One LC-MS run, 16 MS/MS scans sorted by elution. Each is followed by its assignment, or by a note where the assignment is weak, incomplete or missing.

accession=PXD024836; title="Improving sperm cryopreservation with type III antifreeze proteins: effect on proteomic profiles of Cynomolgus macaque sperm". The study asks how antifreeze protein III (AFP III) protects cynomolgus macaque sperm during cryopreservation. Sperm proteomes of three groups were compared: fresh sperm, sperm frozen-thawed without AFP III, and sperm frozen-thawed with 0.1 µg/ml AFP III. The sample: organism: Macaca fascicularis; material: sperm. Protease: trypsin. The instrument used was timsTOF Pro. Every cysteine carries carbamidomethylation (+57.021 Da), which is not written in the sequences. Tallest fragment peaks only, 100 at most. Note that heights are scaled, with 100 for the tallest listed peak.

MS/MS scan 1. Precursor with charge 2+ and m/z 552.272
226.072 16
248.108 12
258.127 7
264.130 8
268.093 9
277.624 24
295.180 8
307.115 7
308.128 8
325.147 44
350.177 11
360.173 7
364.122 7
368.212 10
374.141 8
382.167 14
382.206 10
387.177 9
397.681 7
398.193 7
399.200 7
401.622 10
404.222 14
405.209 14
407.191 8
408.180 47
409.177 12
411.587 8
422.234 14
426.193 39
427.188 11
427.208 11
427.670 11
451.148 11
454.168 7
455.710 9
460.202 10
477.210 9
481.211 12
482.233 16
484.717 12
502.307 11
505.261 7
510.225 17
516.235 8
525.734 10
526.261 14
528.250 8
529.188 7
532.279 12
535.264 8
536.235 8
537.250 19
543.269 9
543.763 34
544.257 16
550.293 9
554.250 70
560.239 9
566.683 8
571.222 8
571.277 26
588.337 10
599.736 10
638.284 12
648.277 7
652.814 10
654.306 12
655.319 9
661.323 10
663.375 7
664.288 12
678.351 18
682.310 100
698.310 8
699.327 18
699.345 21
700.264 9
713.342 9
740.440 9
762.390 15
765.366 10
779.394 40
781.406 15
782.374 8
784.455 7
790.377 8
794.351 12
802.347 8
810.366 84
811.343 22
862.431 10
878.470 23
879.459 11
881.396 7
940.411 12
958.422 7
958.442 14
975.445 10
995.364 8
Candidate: QD[-18.0106]VTQQQFK 90%
Calculated monoisotopic mass: 1102.5407 Da | Bonds covered: 6 of 8 | Stretches of unproven order: Q1-D2, F8-K9
Peak assignments: [(325.147, "b3"), (404.222, "y3-H2O"), (405.209, "y3-NH3"), (408.180, "b4-H2O"), (422.234, "y3"), (426.193, "b4"), (526.261, "a5"), (532.279, "y4-H2O"), (536.235, "b5-H2O"), (543.269, "p-H2O++"), (543.763, "p-NH3++"), (550.293, "y4"), (554.250, "b5"), (661.323, "y5-NH3"), (678.351, "y5"), (682.310, "b6"), (779.394, "y6"), (782.374, "a7"), (810.366, "b7"), (878.470, "y7"), (940.411, "b8-NH3"), (958.442, "y8-NH3")]

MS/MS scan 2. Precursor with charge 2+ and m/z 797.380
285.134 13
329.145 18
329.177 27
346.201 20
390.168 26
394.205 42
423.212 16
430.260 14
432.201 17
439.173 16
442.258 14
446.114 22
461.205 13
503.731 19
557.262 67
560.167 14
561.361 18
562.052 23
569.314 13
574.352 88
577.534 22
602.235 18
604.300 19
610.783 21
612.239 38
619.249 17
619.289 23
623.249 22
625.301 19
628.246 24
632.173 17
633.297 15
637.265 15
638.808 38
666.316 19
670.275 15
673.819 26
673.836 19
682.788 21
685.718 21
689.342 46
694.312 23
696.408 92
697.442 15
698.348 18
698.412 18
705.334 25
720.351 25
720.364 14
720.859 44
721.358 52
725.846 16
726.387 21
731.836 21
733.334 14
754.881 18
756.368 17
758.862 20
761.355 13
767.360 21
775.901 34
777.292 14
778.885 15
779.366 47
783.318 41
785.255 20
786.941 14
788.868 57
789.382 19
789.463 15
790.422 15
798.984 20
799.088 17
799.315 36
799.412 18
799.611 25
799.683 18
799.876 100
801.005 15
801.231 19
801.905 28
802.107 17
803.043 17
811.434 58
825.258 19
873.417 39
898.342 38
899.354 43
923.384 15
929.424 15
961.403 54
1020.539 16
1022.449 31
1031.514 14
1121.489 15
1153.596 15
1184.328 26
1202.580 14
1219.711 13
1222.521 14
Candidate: TDTAADAHDPARPGAK 40%
Peak assignments: [(628.246, "b7-H2O"), (689.342, "y14++"), (696.408, "y7"), (783.318, "b8"), (788.868, "p-NH3++"), (811.434, "y8"), (898.342, "b9"), (1222.521, "b12")]

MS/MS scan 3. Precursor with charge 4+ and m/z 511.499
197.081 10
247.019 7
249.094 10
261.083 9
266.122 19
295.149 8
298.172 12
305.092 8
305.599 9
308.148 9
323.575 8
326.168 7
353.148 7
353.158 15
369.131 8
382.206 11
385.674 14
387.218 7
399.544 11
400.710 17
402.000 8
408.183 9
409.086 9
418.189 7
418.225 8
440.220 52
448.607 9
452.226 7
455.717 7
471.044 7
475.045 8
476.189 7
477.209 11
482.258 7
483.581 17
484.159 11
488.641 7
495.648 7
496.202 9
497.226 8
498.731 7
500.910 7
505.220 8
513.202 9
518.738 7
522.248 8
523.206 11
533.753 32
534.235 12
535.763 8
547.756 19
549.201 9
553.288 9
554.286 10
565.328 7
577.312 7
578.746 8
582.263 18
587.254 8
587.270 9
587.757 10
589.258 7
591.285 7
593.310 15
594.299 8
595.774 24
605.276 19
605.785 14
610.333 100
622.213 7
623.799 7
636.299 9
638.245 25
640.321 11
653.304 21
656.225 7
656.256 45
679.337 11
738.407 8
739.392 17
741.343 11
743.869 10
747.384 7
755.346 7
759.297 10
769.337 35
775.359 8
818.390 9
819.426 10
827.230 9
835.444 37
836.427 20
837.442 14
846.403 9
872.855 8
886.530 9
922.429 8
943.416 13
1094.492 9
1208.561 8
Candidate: HQSTSDLLT[-18.0106]ENPQVAQHR 25%; else HQSTSDLLTE[-18.0106]NPQVAQHR 15%
Peak assignments (best match): [(249.094, "b2-NH3"), (266.122, "b2"), (295.149, "y2-NH3"), (326.168, "internal-LT[-18.0106]E"), (353.158, "b3"), (418.225, "y7++"), (547.756, "b10++"), (593.310, "y16+++"), (595.774, "b11-H2O++"), (610.333, "y5"), (638.245, "b6-H2O"), (653.304, "b12++"), (656.256, "b6"), (738.407, "y6"), (741.343, "a7"), (769.337, "b7"), (835.444, "y7"), (1094.492, "b10"), (1208.561, "b11")]

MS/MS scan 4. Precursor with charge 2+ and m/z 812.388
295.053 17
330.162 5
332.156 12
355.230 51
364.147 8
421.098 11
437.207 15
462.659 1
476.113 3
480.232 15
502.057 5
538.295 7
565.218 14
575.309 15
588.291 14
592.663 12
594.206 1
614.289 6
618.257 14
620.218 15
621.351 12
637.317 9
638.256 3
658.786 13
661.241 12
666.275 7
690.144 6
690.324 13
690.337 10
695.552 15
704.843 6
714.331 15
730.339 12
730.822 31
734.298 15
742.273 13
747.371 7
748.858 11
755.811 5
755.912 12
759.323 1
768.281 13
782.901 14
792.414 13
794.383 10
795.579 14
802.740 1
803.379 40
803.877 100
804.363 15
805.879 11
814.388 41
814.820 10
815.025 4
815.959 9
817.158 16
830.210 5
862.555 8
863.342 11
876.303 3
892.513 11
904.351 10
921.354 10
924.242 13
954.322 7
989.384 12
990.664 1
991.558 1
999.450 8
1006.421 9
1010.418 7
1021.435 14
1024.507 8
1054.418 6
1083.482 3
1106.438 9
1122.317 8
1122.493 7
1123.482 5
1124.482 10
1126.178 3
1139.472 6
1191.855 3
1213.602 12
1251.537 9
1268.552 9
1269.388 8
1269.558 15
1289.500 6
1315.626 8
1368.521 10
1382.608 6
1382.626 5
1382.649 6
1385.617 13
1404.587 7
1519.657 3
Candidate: QLIFTTDDN[+0.9840]GKENK 50%
Peak assignments: [(355.230, "b3"), (575.309, "y5"), (690.337, "y6"), (730.339, "b13-H2O++"), (730.822, "b13-NH3++"), (803.379, "p-H2O++"), (803.877, "p-NH3++"), (1021.435, "y9"), (1122.493, "y10"), (1251.537, "y11-H2O"), (1269.558, "y11"), (1382.649, "y12")]

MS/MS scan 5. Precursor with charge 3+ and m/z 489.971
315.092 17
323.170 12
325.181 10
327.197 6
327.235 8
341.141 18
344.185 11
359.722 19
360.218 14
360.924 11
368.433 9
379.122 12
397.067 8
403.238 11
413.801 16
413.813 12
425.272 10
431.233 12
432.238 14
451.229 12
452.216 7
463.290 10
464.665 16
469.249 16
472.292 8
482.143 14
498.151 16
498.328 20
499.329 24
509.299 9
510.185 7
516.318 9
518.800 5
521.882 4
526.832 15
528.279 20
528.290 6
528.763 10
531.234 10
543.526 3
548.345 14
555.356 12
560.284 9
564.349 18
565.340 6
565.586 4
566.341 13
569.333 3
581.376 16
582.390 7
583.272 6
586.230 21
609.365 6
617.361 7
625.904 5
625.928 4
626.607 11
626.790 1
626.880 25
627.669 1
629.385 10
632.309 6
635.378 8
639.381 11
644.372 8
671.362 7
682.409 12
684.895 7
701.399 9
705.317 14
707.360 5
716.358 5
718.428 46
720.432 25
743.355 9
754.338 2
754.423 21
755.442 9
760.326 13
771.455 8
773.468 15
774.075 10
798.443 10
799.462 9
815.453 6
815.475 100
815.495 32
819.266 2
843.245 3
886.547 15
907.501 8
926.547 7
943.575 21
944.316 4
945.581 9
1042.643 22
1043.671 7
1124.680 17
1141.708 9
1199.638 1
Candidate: VVQVVKPHT[-18.0106]PLIR 90%
Calculated monoisotopic mass: 1466.9086 Da | Bonds covered: 8 of 12 | Stretches of unproven order: P10-R13
Peak assignments: [(327.197, "b3"), (327.235, "internal-VVK"), (359.722, "y6++"), (431.233, "internal-HT[-18.0106]PL"), (463.290, "y8-H2O++"), (472.292, "y8++"), (498.328, "y4"), (528.290, "internal-PHT[-18.0106]PL"), (564.349, "y5-NH3"), (581.376, "y5"), (626.880, "y11-NH3++"), (635.378, "y11++"), (701.399, "y6-NH3"), (718.428, "y6"), (798.443, "y7-NH3"), (815.495, "y7"), (926.547, "y8-NH3"), (943.575, "y8"), (1042.643, "y9"), (1124.680, "y10-NH3"), (1141.708, "y10")]

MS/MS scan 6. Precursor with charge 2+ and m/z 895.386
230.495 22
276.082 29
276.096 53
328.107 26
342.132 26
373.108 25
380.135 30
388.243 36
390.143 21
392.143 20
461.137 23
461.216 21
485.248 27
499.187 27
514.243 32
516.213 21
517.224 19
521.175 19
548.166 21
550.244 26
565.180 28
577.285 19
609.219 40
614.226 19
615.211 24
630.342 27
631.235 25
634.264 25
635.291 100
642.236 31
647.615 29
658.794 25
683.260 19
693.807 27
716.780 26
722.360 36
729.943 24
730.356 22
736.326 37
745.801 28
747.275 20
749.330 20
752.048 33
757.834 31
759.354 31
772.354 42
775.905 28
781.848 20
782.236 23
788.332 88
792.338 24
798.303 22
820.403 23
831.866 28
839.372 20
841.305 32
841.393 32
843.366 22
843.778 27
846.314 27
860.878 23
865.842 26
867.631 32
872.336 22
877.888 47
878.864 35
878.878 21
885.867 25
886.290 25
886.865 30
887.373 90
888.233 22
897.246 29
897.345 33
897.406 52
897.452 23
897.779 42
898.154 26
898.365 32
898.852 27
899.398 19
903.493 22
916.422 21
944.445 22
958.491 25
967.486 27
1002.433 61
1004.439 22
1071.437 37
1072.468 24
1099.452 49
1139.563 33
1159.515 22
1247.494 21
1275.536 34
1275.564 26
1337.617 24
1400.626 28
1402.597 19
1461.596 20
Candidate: CNLQDSQRPGLMNPC 99%
Calculated monoisotopic mass: 1788.7706 Da | Bonds covered: 11 of 14 | Stretches of unproven order: C1-L3, P14-C15
Peak assignments: [(276.096, "y2"), (373.108, "y3-NH3"), (390.143, "y3"), (499.187, "b4-NH3"), (516.213, "b4"), (521.175, "y4"), (550.244, "b9++"), (614.226, "b5-NH3"), (631.235, "b5"), (634.264, "y5"), (635.291, "b11++"), (749.330, "b13-NH3++"), (757.834, "b13++"), (788.332, "y7"), (846.314, "b7"), (886.865, "p-NH3++"), (944.445, "y8"), (1002.433, "b8"), (1072.468, "y9"), (1159.515, "y10"), (1400.626, "b12"), (1402.597, "y12")]

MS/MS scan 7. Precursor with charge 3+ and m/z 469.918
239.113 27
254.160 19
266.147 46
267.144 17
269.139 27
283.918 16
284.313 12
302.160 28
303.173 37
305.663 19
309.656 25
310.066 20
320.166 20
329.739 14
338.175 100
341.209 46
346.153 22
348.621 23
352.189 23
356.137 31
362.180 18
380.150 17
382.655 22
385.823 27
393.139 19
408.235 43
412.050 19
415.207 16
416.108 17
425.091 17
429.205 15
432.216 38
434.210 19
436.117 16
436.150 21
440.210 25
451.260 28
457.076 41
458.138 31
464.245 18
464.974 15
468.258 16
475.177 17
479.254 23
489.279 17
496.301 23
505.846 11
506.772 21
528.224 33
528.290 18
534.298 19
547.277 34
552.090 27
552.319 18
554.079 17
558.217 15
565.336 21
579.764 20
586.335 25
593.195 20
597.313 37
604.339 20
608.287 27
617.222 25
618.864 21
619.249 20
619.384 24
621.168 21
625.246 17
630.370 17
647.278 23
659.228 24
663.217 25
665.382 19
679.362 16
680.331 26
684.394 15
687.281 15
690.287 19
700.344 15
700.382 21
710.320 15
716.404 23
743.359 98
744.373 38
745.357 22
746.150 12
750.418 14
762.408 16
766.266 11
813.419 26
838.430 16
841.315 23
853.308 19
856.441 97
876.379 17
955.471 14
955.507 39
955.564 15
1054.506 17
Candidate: TLTHVLET[-18.0106]VEQR 55%; else TLTHVLE[-18.0106]TVEQR 30%
Peak assignments (best match): [(266.147, "y4++"), (303.173, "y2"), (432.216, "y3"), (464.245, "p-NH3+++"), (534.298, "b5-H2O"), (552.319, "b5"), (597.313, "y10++"), (665.382, "b6"), (743.359, "y6"), (838.430, "y7-H2O"), (856.441, "y7"), (955.507, "y8")]

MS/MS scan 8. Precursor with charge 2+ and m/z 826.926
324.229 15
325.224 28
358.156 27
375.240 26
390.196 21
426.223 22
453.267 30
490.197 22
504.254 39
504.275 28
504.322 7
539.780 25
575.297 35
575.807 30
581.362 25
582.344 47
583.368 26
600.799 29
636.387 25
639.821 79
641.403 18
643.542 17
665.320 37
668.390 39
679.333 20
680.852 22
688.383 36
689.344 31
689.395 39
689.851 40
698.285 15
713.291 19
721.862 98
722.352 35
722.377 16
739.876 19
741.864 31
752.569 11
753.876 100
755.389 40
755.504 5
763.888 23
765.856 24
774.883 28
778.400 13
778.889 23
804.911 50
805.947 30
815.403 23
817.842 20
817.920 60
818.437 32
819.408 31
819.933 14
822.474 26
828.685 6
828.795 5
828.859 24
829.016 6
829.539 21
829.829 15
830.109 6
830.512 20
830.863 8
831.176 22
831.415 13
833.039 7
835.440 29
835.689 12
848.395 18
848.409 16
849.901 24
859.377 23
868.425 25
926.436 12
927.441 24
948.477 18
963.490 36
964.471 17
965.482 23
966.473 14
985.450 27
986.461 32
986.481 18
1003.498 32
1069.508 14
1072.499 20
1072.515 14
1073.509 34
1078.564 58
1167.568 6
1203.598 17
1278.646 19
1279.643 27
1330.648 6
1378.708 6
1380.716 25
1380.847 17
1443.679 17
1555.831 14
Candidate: PLLEKSHCIAEVEK 99%
Calculated monoisotopic mass: 1651.8603 Da | Bonds covered: 13 of 13 | Stretches of unproven order: none
Peak assignments: [(324.229, "b3"), (358.156, "internal-EVE"), (453.267, "b4"), (504.254, "y4"), (539.780, "b9++"), (575.297, "y5"), (581.362, "b5"), (600.799, "y10++"), (639.821, "b11++"), (665.320, "y11++"), (668.390, "b6"), (680.852, "b12-NH3++"), (688.383, "y6"), (689.344, "b12++"), (689.851, "b12++ M+1"), (721.862, "y12++"), (753.876, "b13++"), (778.400, "y13++"), (817.920, "p-H2O++"), (848.409, "y7"), (965.482, "b8"), (1072.515, "y9"), (1078.564, "b9"), (1278.646, "b11"), (1279.643, "b11 M+1")]

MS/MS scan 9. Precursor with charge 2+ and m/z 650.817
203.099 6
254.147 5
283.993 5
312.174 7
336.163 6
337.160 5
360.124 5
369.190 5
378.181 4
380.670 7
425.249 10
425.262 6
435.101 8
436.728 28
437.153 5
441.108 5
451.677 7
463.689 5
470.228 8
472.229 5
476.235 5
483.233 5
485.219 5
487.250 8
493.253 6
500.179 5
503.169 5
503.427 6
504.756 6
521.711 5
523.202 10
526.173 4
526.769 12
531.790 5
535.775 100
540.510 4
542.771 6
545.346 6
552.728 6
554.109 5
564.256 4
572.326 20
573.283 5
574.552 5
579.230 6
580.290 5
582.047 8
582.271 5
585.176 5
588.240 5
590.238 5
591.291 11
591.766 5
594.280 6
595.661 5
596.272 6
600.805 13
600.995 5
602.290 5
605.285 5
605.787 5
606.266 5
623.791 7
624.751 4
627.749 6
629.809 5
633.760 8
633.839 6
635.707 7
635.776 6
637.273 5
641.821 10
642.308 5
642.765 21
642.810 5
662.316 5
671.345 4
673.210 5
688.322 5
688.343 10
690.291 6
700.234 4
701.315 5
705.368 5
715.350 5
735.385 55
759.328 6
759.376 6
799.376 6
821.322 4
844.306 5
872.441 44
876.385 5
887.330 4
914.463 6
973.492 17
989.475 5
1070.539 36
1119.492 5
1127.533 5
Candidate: TEPTHYFIHR 99%
Calculated monoisotopic mass: 1299.6360 Da | Bonds covered: 7 of 9 | Stretches of unproven order: T1-E2, H9-R10
Peak assignments: [(203.099, "a2"), (312.174, "y2"), (336.163, "internal-PTH"), (425.262, "y3"), (436.728, "y6++"), (487.250, "y7++"), (526.769, "y8-H2O++"), (535.775, "y8++"), (572.326, "y4"), (591.291, "y9-H2O++"), (641.821, "p-H2O++"), (642.308, "p-NH3++"), (642.810, "p-NH3++ M+1"), (735.385, "y5"), (759.376, "internal-PTHYFI"), (872.441, "y6"), (876.385, "b7"), (973.492, "y7"), (989.475, "b8"), (1070.539, "y8")]

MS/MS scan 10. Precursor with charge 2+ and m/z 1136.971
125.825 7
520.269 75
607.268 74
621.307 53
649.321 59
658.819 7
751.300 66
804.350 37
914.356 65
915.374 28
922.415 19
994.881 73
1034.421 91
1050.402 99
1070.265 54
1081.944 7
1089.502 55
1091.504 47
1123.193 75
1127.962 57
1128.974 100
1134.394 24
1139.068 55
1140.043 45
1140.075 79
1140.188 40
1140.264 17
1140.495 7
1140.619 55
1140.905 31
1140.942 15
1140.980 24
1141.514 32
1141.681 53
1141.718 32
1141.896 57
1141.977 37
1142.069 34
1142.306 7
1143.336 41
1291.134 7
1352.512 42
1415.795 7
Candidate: SVVAYEGQSWHDYCFHCK 50%
Peak assignments: [(520.269, "b5"), (649.321, "b6"), (751.300, "y5"), (914.356, "y6"), (915.374, "b15++"), (1089.502, "b10-H2O"), (1127.962, "p-H2O++"), (1352.512, "y9")]

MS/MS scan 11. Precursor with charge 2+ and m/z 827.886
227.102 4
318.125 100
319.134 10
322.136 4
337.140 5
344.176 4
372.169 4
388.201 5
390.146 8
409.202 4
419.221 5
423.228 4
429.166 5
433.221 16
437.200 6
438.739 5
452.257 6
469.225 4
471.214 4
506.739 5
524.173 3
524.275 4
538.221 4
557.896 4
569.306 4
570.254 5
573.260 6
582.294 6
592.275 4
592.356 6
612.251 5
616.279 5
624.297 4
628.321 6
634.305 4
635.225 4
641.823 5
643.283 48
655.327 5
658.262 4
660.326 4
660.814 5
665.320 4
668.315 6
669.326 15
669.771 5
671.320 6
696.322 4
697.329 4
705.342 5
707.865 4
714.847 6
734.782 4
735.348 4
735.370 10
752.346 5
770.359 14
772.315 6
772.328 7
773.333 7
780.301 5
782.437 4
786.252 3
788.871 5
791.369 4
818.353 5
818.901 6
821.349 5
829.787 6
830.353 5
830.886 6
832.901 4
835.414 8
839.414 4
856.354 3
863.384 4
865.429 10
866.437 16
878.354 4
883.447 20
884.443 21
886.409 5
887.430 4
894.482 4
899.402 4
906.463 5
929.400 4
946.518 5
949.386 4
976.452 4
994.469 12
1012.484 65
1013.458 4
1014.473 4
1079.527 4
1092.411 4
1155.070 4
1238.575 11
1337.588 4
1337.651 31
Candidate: HTSTELTIEPEVPSD 90%
Calculated monoisotopic mass: 1653.7734 Da | Bonds covered: 6 of 14 | Stretches of unproven order: H1-L6, P10-E11, P13-D15
Peak assignments: [(227.102, "internal-EP"), (318.125, "y3"), (344.176, "internal-TEL"), (433.221, "b8-H2O++"), (469.225, "internal-IEPE"), (506.739, "b9++"), (538.221, "b5-H2O"), (643.283, "y6"), (660.326, "b12-H2O++"), (669.326, "b6"), (752.346, "b7-H2O"), (770.359, "b7"), (772.328, "y7"), (818.901, "p-H2O++"), (865.429, "b8-H2O"), (883.447, "b8"), (884.443, "b8 M+1"), (994.469, "b9-H2O"), (1012.484, "b9"), (1238.575, "b11"), (1337.651, "b12")]

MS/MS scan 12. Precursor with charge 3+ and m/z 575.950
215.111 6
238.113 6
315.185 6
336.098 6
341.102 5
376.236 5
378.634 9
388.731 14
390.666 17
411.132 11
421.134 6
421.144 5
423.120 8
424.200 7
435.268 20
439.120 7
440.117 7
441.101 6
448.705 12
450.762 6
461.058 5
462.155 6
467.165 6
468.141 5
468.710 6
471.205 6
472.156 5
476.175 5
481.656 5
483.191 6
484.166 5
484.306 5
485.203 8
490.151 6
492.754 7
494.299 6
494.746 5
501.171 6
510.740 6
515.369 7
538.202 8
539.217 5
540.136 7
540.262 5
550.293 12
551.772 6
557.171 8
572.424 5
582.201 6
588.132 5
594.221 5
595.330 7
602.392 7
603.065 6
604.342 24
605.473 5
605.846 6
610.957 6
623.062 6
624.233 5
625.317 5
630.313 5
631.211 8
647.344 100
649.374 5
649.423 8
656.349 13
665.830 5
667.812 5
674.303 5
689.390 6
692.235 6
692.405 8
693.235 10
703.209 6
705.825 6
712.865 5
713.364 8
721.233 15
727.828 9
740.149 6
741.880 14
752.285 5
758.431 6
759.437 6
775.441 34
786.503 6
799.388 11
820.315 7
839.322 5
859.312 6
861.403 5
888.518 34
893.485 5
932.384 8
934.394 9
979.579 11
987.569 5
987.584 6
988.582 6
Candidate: QN[+0.9840]GGCGYVLKPDFLR with an M+1 precursor 75%; else Q[+0.9840]NGGCGYVLKPDFLR with an M+1 precursor 10%; else QNGGCGYVLKPDFLR with an M+2 precursor 5%
Peak assignments (best match): [(341.102, "b4-NH3"), (435.268, "y3"), (494.299, "y8++"), (550.293, "y4"), (557.171, "b6-H2O"), (595.330, "y10-H2O++"), (604.342, "y10++"), (630.313, "y5-NH3"), (647.344, "y5"), (712.865, "y12++"), (713.364, "y12++ M+1"), (775.441, "y6"), (888.518, "y7"), (932.384, "b9-H2O"), (987.584, "y8"), (988.582, "y8 M+1")]

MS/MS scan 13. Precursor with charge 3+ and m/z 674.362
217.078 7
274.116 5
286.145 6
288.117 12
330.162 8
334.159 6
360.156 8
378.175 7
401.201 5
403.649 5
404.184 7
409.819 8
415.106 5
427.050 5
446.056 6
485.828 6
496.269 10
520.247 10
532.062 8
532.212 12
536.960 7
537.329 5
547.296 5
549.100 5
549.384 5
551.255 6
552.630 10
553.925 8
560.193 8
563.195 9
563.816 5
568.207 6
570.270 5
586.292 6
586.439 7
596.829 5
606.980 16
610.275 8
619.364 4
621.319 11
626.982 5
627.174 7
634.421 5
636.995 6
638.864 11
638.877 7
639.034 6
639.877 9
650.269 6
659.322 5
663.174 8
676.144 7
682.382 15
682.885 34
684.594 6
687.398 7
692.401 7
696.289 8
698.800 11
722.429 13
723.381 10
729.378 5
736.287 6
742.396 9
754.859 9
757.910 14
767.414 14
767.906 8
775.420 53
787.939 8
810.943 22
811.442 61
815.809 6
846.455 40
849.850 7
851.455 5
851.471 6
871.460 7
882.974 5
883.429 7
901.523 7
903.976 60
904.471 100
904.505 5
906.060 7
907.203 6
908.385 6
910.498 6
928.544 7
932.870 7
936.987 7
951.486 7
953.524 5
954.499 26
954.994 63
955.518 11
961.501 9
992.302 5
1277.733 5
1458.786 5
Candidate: LTDAAWSPIRPAVFFTTK 99%
Calculated monoisotopic mass: 2020.0782 Da | Bonds covered: 10 of 17 | Stretches of unproven order: P8-R10, P11-A12, V13-F14, F15-K18
Peak assignments: [(288.117, "internal-TDA"), (330.162, "b3"), (401.201, "b4"), (496.269, "y4"), (547.296, "b10-H2O++"), (638.877, "y11++"), (682.382, "y12++"), (742.396, "y6"), (775.420, "y13++"), (810.943, "y14++"), (846.455, "y15++"), (903.976, "y16++"), (904.471, "y16++ M+1"), (910.498, "y8"), (954.499, "y17++")]

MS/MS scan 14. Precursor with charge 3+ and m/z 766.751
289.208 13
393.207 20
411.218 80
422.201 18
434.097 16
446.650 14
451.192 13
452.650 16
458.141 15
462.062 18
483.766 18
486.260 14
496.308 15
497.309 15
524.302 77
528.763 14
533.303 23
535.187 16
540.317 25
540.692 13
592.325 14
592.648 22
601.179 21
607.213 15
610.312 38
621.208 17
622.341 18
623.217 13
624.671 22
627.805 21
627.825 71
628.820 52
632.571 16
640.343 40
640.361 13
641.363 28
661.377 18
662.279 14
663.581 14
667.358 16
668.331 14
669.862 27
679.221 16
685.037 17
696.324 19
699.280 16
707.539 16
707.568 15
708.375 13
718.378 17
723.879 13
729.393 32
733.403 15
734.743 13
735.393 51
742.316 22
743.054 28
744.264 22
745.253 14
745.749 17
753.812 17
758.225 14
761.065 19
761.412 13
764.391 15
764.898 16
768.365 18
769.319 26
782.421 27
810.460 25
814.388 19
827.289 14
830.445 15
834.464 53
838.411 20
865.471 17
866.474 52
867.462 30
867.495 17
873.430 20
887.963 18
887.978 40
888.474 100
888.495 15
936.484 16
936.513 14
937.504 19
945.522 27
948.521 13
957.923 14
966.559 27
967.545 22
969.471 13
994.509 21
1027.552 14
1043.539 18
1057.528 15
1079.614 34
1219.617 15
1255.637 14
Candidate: LVT[-18.0106]DLPNVQQEIVNIHNTLR 25%; else LVTD[-18.0106]LPNVQQEIVNIHNTLR 15%
Peak assignments (best match): [(393.207, "b4-H2O"), (411.218, "b4"), (483.766, "y8++"), (486.260, "y4-NH3"), (496.308, "a5"), (524.302, "b5"), (540.317, "y9++"), (622.341, "y5-H2O"), (640.361, "y5"), (696.324, "internal-PNVQQE"), (718.378, "b7-NH3"), (723.879, "y12-H2O++"), (735.393, "b7"), (761.065, "p-NH3+++"), (782.421, "y13++"), (830.445, "y14-H2O++"), (834.464, "b8"), (867.495, "y7"), (887.978, "y15++"), (945.522, "b9-NH3"), (948.521, "y8-H2O"), (966.559, "y8"), (1043.539, "y18++"), (1079.614, "y9"), (1219.617, "b11")]

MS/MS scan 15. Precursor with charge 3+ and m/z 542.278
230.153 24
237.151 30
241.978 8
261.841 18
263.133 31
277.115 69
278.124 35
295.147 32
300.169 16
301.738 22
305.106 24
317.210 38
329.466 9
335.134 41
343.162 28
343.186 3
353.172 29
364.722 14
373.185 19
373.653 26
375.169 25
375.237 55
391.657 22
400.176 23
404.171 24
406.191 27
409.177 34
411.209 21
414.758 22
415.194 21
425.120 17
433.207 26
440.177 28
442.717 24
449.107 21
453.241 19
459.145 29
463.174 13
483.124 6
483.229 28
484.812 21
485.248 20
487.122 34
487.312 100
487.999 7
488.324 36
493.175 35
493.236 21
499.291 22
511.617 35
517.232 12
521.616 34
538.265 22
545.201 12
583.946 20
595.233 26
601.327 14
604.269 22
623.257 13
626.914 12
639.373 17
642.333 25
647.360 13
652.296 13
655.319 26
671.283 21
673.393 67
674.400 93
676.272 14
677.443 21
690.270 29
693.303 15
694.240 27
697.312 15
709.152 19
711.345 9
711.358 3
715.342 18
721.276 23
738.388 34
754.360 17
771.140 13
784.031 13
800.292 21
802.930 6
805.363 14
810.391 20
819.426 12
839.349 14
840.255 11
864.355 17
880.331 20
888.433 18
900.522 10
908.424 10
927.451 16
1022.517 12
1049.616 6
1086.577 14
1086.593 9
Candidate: FEYVGENIWLGGIK 85%
Calculated monoisotopic mass: 1623.8297 Da | Bonds covered: 8 of 13 | Stretches of unproven order: F1-E2, G5-E6, L10-G11, G12-K14
Peak assignments: [(277.115, "b2"), (317.210, "y3"), (440.177, "b3"), (487.312, "y5"), (673.393, "y6"), (839.349, "b7"), (900.522, "y8"), (1086.593, "y10")]

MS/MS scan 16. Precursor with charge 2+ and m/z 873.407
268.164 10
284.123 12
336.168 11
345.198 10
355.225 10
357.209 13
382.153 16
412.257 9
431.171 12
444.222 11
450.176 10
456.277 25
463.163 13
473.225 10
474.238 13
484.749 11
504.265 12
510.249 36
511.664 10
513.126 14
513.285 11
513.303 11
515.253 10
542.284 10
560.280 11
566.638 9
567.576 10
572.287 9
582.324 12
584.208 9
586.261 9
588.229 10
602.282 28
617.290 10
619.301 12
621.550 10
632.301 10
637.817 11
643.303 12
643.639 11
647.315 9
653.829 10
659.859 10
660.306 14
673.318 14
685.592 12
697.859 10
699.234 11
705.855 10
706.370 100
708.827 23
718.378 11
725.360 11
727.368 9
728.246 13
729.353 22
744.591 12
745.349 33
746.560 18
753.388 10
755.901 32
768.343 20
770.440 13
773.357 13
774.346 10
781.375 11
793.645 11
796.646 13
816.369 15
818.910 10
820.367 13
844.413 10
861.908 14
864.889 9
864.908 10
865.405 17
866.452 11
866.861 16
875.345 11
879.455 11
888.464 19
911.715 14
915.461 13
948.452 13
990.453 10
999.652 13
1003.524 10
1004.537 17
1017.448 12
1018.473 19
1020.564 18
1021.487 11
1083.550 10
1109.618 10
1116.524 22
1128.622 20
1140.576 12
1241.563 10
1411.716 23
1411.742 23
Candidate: SLENWVCLAYFESK 70%
Peak assignments: [(510.249, "y4"), (643.303, "y10-NH3++"), (673.318, "y5"), (708.827, "y11++"), (729.353, "b6"), (773.357, "y12++"), (864.908, "p-NH3++"), (865.405, "p-NH3++ M+1"), (1017.448, "y8"), (1116.524, "y9")]